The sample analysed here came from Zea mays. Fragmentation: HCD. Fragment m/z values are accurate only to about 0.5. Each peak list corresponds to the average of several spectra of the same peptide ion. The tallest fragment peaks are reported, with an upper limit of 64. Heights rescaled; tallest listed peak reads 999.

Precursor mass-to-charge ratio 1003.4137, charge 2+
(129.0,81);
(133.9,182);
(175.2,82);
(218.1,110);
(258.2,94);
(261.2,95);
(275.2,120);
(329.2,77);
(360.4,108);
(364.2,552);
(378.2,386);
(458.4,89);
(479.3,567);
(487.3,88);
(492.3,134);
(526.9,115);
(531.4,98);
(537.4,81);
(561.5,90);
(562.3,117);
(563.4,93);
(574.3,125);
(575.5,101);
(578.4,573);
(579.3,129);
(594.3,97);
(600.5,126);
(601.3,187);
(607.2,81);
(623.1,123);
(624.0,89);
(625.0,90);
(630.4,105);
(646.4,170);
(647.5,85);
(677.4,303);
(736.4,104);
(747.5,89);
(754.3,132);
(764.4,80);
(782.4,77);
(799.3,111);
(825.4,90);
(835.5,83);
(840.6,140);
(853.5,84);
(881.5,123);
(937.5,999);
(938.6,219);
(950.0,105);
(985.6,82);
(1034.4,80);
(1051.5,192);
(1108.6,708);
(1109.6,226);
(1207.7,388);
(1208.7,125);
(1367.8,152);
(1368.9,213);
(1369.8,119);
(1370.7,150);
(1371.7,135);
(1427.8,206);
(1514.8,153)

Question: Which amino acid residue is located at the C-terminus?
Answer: Lysine, symbol K.

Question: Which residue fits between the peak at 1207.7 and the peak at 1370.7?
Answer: Delta = 163.0; match: tyrosine (Y) (residue mass 163.1).

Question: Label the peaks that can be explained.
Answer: {"218.1": "b2", "364.2": "y3", "378.2": "b3", "479.3": "y4", "492.3": "b4", "562.3": "b5-NH3", "578.4": "y5", "677.4": "y6", "782.4": "b7-NH3", "799.3": "b7", "840.6": "y7", "881.5": "b8-NH3", "937.5": "y8", "938.6": "y8 isotope", "1034.4": "y9-NH3", "1051.5": "y9 or b10-H2O", "1108.6": "y10", "1109.6": "y10 isotope", "1207.7": "y11", "1208.7": "y11 isotope", "1370.7": "y12", "1371.7": "y12 isotope", "1427.8": "y13", "1514.8": "y14"}

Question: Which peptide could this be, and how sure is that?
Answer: C[+57.0215]GC[+57.0215]NSGYVGNPYVVDGC[+57.0215]K
Confidence: 0.99